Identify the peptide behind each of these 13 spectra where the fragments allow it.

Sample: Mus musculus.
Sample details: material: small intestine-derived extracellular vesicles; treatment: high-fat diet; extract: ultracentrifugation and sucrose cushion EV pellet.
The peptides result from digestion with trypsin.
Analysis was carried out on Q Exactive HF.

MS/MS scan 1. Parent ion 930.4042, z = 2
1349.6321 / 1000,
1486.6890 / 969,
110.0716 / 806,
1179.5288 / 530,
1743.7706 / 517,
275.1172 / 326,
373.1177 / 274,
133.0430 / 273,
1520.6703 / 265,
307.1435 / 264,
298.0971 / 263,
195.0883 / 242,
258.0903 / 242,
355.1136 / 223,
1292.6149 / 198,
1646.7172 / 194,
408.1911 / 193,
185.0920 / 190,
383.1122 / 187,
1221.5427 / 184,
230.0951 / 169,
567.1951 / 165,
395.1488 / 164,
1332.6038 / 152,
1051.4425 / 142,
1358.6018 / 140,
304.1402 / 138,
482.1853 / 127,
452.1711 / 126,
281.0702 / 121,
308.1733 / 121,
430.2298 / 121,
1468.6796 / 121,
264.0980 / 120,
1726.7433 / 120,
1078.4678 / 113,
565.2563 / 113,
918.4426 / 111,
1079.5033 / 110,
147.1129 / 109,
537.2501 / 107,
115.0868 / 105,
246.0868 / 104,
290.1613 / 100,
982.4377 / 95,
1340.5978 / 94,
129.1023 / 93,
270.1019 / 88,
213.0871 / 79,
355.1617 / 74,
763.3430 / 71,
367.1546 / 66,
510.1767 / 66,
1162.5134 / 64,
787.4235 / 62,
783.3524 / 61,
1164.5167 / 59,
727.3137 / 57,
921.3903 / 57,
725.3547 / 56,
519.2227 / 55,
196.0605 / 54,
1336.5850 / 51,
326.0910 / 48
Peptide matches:
1. DPC[+57.0215]HGITC[+57.0215]RPQETC[+57.0215]K with an M+1 precursor, probability 99%
PTMs: carbamidomethylation on C3, carbamidomethylation on C8 and carbamidomethylation on C14; Monoisotopic mass: 1857.7920 Da; Matched intensity: 72%; Protein: Mucin-2 (Fcgbp, E9Q9C6)
Fragment matches:
110.07	H immonium
129.10	y1-H2O
133.04	C(cam) immonium
147.11	y1
185.09	a2
195.09	int. HG
213.09	b2
230.10	int. PC[+57.0215]-CO
258.09	int. PC[+57.0215]
270.10	int. C[+57.0215]H-CO
298.10	int. C[+57.0215]H
307.14	y2
308.17	int. HGI
355.16	int. PQE
373.12	b3
395.15	int. PC[+57.0215]H
408.19	y3
452.17	int. PC[+57.0215]HG
482.19	a4
510.18	b4
519.22	y4-H2O
565.26	int. PC[+57.0215]HGI
567.20	b5
918.44	y7
921.39	parent-NH3++
1078.47	y8
1179.53	y9
1292.61	y10
1332.60	y11-NH3
1349.63	y11
1468.68	y12-H2O
1486.69	y12
1646.72	y13
1726.74	y14-NH3
1743.77	y14

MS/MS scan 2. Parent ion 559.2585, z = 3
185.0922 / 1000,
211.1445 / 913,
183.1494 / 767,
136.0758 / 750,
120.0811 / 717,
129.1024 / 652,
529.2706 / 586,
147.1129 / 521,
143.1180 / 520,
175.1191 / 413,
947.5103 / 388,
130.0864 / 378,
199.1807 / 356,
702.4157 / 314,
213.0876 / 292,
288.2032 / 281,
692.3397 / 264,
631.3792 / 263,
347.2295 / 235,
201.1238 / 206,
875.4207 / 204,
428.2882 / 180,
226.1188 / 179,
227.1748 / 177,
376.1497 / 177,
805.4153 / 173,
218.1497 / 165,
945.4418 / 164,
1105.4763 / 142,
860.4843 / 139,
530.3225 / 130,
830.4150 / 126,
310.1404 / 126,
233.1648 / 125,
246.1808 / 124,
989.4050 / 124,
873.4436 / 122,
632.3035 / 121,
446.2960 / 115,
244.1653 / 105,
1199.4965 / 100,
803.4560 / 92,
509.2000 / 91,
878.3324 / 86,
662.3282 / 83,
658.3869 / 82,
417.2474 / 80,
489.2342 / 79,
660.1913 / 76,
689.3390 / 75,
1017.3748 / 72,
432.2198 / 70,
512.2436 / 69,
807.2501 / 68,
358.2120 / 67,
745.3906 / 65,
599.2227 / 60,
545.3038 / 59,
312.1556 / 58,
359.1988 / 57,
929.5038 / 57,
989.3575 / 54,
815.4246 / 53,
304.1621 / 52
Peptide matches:
1. DPPLFC[+57.0215]DC[+57.0215]SHVTVK with an M+1 precursor, probability 99%
PTMs: carbamidomethylation on C6 and carbamidomethylation on C8; Monoisotopic mass: 1673.7542 Da; Matched intensity: 34%; Protein: STAM-binding protein (Stambp, Q9CQ26)
Fragment matches:
120.08	F immonium
129.10	y1-H2O
130.09	y1-NH3
147.11	y1
185.09	a2
213.09	b2
246.18	y2
310.14	b3
347.23	y3
358.21	int. PLF
428.29	y4-H2O
446.30	y4
830.42	y7
945.44	y8
1105.48	y9

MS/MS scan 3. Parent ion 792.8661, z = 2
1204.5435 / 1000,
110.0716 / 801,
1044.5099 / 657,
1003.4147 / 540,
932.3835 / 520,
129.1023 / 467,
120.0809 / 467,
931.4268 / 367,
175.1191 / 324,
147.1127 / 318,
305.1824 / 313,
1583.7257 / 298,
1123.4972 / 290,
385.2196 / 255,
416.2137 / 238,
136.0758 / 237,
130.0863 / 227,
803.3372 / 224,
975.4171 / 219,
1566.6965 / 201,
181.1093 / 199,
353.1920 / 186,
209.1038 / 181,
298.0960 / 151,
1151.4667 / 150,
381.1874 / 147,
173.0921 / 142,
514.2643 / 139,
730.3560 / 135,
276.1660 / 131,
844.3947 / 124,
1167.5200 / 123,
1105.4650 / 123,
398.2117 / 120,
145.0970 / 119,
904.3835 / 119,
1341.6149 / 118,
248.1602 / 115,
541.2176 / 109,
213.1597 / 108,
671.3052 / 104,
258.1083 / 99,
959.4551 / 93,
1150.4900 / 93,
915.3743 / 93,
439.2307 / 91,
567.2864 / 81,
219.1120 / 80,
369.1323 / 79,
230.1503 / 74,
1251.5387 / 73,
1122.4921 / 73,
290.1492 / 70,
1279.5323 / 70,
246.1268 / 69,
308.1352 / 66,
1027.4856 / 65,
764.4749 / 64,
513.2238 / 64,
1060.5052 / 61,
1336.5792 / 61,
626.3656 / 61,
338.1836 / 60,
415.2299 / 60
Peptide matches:
1. TAAHC[+57.0215]LSNYQTYR, probability 99%
PTMs: carbamidomethylation on C5; Monoisotopic mass: 1583.7151 Da; Matched intensity: 40%; Protein: Chymotrypsin-like elastase family member 2A (Cela2a, P05208); Peptide ends: one end was not made by the enzyme
Fragment matches:
110.07	H immonium
136.08	Y immonium
145.10	a2
173.09	b2
175.12	y1
338.18	y2
353.19	a4
369.13	int. AHC[+57.0215]
381.19	b4
439.23	y3
513.22	a5
541.22	b5
567.29	y4
671.31	y10++
730.36	y5
844.39	y6
931.43	y7
1027.49	y8-NH3
1044.51	y8
1204.54	y9
1341.61	y10

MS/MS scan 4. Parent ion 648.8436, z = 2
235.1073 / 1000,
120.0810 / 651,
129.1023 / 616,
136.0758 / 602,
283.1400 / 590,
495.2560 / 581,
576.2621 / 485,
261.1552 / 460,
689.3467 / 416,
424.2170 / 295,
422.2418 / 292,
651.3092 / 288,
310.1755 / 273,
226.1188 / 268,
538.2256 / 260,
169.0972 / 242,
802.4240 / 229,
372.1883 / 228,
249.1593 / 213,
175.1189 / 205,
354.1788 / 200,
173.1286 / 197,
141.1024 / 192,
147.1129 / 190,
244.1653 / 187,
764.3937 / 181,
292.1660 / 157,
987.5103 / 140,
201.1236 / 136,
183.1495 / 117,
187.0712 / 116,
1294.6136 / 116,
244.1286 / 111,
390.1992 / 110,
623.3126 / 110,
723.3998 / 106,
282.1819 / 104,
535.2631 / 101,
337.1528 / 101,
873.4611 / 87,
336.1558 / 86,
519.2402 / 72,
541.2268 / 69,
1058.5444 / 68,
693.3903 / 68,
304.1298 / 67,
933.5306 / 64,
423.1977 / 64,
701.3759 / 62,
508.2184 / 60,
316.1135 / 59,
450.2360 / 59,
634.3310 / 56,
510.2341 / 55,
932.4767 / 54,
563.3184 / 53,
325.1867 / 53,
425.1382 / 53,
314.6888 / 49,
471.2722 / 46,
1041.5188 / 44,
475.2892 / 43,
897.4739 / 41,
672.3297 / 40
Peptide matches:
1. [+27.9949]-LPANALLGEENK, probability 90%
PTMs: formylation on the N-terminus; Monoisotopic mass: 1295.6721 Da; Matched intensity: 45%; Protein: Long-chain specific acyl-CoA dehydrogenase, mitochondrial (Acadl, P51174)
Fragment matches:
129.10	y1-H2O
147.11	y1
244.13	y2-NH3
261.16	y2
282.18	a3
283.14	int. PAN
292.17	b3-H2O
310.18	b3
316.11	int. GEE
354.18	int. PANA
372.19	y3-H2O
390.20	y3
424.22	b4
495.26	b5
519.24	y4
576.26	y5
689.35	y6
802.42	y7
873.46	y8
987.51	y9
1041.52	y10-NH3
1058.54	y10

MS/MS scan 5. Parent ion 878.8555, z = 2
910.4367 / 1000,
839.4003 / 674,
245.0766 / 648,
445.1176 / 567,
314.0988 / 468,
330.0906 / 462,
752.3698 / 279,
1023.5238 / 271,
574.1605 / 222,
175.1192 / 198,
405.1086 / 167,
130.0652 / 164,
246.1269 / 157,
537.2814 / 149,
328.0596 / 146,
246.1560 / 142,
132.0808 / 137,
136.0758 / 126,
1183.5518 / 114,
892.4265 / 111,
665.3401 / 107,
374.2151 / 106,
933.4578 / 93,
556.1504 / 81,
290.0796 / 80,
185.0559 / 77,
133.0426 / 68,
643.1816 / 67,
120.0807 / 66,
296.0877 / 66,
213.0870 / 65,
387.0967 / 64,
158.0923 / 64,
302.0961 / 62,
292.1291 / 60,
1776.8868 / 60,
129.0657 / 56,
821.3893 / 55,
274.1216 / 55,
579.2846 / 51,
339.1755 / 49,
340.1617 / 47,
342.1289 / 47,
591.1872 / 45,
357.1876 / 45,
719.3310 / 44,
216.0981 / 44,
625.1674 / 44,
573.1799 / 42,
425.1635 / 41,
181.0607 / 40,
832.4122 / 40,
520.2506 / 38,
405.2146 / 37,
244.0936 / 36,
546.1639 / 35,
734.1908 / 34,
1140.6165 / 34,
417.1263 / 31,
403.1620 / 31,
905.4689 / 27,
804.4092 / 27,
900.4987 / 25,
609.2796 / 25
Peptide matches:
1. C[+39.9949]WDEC[+57.0215]IASSQYQAR, probability 75%
Fragment matches:
133.04	C(cam) immonium
136.08	Y immonium
158.09	y1-NH3
175.12	y1
216.10	int. SQ
245.08	int. DE
246.13	int. C[+57.0215]I-CO
246.16	y2
274.12	int. C[+57.0215]I
290.08	int. EC[+57.0215]
292.13	int. QY
302.10	a2
330.09	b2
357.19	y3-NH3
374.22	y3
387.10	int. DEC[+57.0215]-H2O
403.16	int. EC[+57.0215]I
405.11	int. DEC[+57.0215]
417.13	a3
445.12	b3
520.25	y4-NH3
537.28	y4
546.16	a4
556.15	b4-H2O
574.16	b4
591.19	int. WDEC[+57.0215]
665.34	y5
734.19	b5
752.37	y6
821.39	y7-H2O
839.40	y7
892.43	y8-H2O
910.44	y8
1023.52	y9
1183.55	y10

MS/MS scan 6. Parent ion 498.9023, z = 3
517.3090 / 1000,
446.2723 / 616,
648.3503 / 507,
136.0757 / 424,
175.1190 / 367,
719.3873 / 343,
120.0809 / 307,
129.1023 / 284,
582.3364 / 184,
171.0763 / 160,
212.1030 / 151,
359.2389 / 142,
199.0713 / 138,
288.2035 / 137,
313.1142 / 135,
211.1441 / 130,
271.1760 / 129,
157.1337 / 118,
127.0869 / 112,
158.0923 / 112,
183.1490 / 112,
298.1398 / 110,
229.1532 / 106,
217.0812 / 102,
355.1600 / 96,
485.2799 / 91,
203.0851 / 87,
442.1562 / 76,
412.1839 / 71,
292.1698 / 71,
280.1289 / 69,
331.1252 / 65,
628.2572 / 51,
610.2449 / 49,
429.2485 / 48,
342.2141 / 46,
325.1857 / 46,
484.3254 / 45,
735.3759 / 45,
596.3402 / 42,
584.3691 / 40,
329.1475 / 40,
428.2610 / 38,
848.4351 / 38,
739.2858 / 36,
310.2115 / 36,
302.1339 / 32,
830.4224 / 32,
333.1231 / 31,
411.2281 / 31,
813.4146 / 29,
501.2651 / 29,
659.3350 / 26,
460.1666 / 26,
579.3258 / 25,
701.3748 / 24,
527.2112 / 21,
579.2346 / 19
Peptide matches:
1. ESVGGDTEAMASALR with an M+1 precursor, probability 99%
PTMs: none; Monoisotopic mass: 1492.6828 Da; Matched intensity: 59%; Protein: Mannose-6-phosphate isomerase (Mpi, Q924M7)
Fragment matches:
158.09	y1-NH3
175.12	y1
199.07	b2-H2O
203.09	int. AM
217.08	b2
271.18	y2-NH3
288.20	y2
298.14	b3-H2O
302.13	int. TEA
329.15	int. VGGD
331.13	int. GGDT
342.21	y3-NH3
355.16	b4-H2O
359.24	y3
412.18	b5-H2O
428.26	y4-H2O
429.25	y4-NH3
446.27	y4
517.31	y5
527.21	b6-H2O
628.26	b7-H2O
648.35	y6
701.37	y7-H2O
719.39	y7
830.42	y8-H2O
848.44	y8

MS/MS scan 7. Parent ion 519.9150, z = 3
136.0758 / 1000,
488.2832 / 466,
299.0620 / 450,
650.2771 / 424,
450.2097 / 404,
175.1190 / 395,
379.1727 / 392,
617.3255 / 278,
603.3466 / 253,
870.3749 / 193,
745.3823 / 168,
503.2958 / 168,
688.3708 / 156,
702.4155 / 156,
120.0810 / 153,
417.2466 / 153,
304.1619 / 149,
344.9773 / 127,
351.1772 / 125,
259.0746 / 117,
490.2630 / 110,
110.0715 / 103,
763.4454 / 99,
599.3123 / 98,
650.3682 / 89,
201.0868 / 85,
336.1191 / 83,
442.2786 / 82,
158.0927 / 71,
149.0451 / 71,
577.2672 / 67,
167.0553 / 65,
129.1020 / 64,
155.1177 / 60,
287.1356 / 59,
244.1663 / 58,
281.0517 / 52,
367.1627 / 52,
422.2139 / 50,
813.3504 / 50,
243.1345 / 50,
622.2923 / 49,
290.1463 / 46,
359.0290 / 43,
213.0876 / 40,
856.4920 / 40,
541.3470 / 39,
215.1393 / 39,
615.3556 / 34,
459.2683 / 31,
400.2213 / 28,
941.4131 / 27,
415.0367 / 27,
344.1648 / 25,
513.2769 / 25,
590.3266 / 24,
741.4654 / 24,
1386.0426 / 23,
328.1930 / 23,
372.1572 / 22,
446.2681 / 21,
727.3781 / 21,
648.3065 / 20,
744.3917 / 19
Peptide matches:
1. [+27.9949]-VGGHAAEYGAEALER, probability 80%
Fragment matches:
110.07	H immonium
136.08	Y immonium
158.09	y1-NH3
175.12	y1
201.09	int. AE
215.14	int. LE-CO
243.13	int. LE
287.14	y2-NH3
304.16	y2
351.18	a4
379.17	b4
400.22	y3-NH3
417.25	y3
422.21	a5
450.21	b5
488.28	y4
599.31	y5-H2O
617.33	y5
727.38	y7-H2O
745.38	y7
813.35	b8
870.37	b9
941.41	b10

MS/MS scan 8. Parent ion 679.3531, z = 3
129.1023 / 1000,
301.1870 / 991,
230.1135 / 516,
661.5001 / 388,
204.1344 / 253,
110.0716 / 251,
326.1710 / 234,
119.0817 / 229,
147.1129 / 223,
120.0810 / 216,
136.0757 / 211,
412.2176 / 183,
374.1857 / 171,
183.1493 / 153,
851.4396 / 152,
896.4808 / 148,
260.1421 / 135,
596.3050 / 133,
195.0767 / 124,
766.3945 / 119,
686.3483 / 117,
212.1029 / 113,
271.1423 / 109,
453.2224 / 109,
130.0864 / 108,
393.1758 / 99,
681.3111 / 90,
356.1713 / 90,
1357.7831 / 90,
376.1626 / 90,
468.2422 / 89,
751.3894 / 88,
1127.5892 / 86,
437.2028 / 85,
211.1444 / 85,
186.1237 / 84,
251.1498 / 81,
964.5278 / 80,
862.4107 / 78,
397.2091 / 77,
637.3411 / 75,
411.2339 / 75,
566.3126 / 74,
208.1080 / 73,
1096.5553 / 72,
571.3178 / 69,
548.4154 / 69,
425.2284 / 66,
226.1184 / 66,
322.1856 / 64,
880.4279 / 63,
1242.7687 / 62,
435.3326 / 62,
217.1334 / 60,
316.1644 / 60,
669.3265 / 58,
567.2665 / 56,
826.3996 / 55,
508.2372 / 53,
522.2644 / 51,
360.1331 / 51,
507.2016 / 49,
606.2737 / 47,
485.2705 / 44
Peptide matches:
1. MKNPFAHLAEPLDAAQPGK with an M+1 precursor, probability 99%
PTMs: none; Monoisotopic mass: 2034.0357 Da; Matched intensity: 57%; Protein: Cytoplasmic aconitate hydratase (Aco1, P28271)
Fragment matches:
110.07	H immonium
120.08	F immonium
129.10	y1-H2O
130.09	y1-NH3
147.11	y1
186.12	y2-H2O
204.13	y2
260.14	b2
271.14	int. AAQ
301.19	y3
316.16	int. PFA
322.19	int. AHL
326.17	int. PLD
356.17	b3-H2O
374.19	b3
397.21	int. PLDA
411.23	y4-H2O
412.22	y4-NH3
453.22	b4-H2O
468.24	int. PLDAA
571.32	y6
596.31	int. PLDAAQ
637.34	int. PFAHLA
669.33	y7-NH3
686.35	y7
826.40	b7
896.48	y9
1096.56	y11

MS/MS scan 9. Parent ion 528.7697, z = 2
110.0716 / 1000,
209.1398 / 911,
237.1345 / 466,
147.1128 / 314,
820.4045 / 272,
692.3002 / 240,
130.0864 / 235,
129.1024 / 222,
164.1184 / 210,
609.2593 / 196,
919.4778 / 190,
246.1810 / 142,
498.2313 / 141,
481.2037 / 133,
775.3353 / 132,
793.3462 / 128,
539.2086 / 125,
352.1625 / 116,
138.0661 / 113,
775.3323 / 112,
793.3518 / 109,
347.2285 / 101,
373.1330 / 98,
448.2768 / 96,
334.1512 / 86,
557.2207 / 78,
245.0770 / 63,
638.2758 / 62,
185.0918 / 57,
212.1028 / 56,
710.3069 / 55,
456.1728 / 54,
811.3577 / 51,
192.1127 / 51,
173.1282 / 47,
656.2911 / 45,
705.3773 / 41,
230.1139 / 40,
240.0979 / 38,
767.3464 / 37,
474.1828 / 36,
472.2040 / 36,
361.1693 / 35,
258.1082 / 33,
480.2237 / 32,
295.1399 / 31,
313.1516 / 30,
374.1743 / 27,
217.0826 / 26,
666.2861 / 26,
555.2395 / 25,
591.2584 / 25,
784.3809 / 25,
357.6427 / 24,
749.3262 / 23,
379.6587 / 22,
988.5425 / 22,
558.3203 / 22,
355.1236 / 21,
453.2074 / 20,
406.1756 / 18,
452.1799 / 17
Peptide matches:
1. HVDEQTTVK, probability 99%
PTMs: none; Monoisotopic mass: 1055.5247 Da; Matched intensity: 76%; Protein: Alpha-1-antiproteinase (SERPINA1, P34955); Peptide ends: one end was not made by the enzyme
Fragment matches:
110.07	H immonium
129.10	y1-H2O
130.09	y1-NH3
147.11	y1
209.14	a2
212.10	int. QT-H2O
217.08	int. DE-CO
230.11	int. QT
237.13	b2
240.10	int. EQ-H2O
245.08	int. DE
246.18	y2
258.11	int. EQ
334.15	b3-H2O
347.23	y3
352.16	b3
355.12	int. DEQ-H2O
373.13	int. DEQ
448.28	y4
453.21	a4
472.20	int. VDEQ
474.18	int. DEQT
481.20	b4
558.32	y5-H2O
609.26	b5
692.30	b6-H2O
705.38	y6
710.31	b6
793.35	b7-H2O
811.36	b7
820.40	y7
919.48	y8

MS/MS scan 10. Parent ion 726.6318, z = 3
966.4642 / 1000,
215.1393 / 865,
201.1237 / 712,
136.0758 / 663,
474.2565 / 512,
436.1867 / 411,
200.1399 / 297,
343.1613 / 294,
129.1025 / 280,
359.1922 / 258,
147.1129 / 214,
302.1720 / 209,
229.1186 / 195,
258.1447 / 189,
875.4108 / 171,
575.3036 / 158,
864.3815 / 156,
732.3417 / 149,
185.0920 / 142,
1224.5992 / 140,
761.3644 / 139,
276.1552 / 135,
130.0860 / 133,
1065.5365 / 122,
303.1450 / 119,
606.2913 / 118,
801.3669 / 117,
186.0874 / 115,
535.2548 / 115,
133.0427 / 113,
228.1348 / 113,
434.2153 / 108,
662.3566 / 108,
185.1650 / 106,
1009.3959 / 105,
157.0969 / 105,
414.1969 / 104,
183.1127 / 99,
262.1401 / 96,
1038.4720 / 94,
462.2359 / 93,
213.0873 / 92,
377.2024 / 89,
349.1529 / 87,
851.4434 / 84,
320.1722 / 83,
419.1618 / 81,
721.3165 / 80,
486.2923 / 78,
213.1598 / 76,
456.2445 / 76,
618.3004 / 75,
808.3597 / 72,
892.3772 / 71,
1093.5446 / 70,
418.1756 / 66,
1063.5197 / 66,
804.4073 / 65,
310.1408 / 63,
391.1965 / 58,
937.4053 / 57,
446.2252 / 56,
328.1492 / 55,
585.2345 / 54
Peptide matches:
1. YRNPSNC[+57.0215]YGEESN[+0.9840]AVC[+57.0215]EK, probability 99%
PTMs: carbamidomethylation on C7, deamidation on N13 and carbamidomethylation on C16; Monoisotopic mass: 2176.8790 Da; Matched intensity: 32%; Protein: Alpha-2-macroglobulin (A2M, Q7SIH1)
Fragment matches:
129.10	y1-H2O
130.09	y1-NH3
133.04	C(cam) immonium
136.08	Y immonium
147.11	y1
258.14	y2-H2O
276.16	y2
303.15	b2-NH3
320.17	b2
418.18	y3-H2O
419.16	y3-NH3
434.22	b3
436.19	y3
535.25	y4
606.29	y5
618.30	b5
721.32	y6
732.34	b6
808.36	y7
864.38	a7
892.38	b7
937.41	y8

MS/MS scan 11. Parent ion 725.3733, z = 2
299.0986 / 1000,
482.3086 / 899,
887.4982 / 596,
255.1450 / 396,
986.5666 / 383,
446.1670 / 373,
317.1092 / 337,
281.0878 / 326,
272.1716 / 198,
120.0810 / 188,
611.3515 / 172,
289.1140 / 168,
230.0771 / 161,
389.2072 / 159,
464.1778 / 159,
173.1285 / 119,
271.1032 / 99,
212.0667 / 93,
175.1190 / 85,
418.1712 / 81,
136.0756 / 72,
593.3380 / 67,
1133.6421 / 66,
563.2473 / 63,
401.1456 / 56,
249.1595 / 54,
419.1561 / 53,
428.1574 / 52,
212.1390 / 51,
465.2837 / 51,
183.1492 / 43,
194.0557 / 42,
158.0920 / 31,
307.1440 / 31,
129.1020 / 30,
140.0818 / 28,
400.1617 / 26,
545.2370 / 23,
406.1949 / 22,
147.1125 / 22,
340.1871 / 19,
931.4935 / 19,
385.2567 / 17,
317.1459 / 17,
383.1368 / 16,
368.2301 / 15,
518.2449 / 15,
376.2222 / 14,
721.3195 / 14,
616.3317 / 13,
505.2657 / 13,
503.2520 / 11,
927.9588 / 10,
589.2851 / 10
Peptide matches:
1. [+27.9949]-SNSFVYLEPLPR, probability 90%
PTMs: formylation on the N-terminus; Monoisotopic mass: 1448.7300 Da; Matched intensity: 80%; Protein: Alpha-2-macroglobulin (A2M, Q7SIH1)
Fragment matches:
120.08	F immonium
136.08	Y immonium
158.09	y1-NH3
175.12	y1
212.07	b2-H2O
230.08	b2
255.15	y2-NH3
272.17	y2
289.11	a3
299.10	b3-H2O
317.11	b3
340.19	int. LEP
368.23	y3-NH3
376.22	int. VYL
385.26	y3
406.19	int. YLE
446.17	b4-H2O
464.18	b4
465.28	y4-NH3
482.31	y4
503.25	int. YLEP
505.27	int. VYLE
545.24	b5-H2O
563.25	b5
593.34	y5-H2O
611.35	y5
887.50	y7
986.57	y8
1133.64	y9

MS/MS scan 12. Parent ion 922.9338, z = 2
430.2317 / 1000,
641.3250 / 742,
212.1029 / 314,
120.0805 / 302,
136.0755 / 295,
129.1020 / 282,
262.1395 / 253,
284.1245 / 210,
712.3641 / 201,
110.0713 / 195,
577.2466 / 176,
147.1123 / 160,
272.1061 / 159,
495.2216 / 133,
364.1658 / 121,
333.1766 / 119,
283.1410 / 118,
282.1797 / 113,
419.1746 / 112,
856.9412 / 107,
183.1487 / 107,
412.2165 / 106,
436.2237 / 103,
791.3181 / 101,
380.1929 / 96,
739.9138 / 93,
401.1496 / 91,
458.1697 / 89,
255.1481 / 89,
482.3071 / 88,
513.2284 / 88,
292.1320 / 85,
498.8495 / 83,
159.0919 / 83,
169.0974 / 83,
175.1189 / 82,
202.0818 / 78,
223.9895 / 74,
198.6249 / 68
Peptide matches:
1. C[+39.9949]KEGFFGNPLAPNPADK, probability 75%
Fragment matches:
120.08	F immonium
129.10	y1-H2O
147.11	y1
169.10	int. AP
212.10	int. NP
262.14	y2
272.11	b2
282.18	int. PLA
283.14	int. APN
284.12	int. PAD
333.18	y3
380.19	int. APNP
401.15	b3
412.22	y4-H2O
430.23	y4
458.17	b4
495.22	int. PNPAD
641.33	y6
712.36	y7
791.32	b7-H2O

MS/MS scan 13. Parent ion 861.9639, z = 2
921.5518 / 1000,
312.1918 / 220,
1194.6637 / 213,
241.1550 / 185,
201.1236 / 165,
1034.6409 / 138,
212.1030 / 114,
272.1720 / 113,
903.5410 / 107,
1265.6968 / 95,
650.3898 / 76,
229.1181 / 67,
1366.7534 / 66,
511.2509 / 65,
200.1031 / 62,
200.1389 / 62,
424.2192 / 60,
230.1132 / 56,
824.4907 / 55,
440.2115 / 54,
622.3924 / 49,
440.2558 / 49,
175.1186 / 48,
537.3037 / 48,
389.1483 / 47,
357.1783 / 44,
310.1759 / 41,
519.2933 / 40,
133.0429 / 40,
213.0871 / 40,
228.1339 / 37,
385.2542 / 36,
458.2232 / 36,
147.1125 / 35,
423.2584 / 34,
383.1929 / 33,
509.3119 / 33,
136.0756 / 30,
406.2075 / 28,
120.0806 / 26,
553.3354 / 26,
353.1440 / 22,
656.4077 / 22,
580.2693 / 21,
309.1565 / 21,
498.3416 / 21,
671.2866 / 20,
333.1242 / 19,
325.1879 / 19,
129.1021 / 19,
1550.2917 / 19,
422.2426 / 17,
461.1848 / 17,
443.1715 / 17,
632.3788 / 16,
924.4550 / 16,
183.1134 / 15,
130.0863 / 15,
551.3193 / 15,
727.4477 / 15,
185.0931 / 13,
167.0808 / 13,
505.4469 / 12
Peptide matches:
1. N[+0.9840]IQTAC[+57.0215]LPPAGTILPR, probability 95%
PTMs: deamidation on N1 and carbamidomethylation on C6; Monoisotopic mass: 1721.9134 Da; Matched intensity: 67%; Protein: Chymotrypsin-like elastase family member 2A (Cela2a, P05208)
Fragment matches:
133.04	C(cam) immonium
175.12	y1
201.12	a2
212.10	int. QT-H2O
229.12	b2
230.11	int. QT
272.17	y2
333.12	int. TAC[+57.0215]
357.18	b3
385.25	y3
424.22	int. PPAGT
440.21	b4-H2O
458.22	b4
498.34	y4
509.31	y10-NH3++
511.25	b5-H2O
537.30	int. PPAGTI
553.34	int. PAGTIL
656.41	y6
671.29	b6-H2O
727.45	y7
824.49	y8
903.54	y9-H2O
921.55	y9
1034.64	y10
1194.66	y11
1265.70	y12
1366.75	y13